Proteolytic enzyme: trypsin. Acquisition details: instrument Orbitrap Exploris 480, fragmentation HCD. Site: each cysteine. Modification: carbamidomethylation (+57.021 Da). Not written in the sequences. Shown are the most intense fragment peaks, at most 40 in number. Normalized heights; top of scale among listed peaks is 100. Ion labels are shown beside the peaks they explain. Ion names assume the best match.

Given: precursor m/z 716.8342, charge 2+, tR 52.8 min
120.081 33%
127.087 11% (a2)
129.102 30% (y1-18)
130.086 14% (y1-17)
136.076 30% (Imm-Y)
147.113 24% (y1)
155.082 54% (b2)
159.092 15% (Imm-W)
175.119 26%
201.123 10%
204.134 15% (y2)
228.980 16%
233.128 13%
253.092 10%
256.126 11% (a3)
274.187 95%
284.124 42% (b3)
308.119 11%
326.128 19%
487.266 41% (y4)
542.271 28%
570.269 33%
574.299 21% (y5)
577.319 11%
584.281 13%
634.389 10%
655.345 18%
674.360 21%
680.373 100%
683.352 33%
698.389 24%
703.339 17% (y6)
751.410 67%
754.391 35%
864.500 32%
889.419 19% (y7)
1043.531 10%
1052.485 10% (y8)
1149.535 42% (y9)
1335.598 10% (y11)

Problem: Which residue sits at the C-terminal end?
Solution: K = lysine.

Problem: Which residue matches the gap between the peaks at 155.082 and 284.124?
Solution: Observed difference: 129.042. Matching residue: glutamate (E). Residue mass: 129.043.

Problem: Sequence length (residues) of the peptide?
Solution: 12 amino acid residues.

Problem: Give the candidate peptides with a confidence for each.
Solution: PGEPYWESPWGK 90%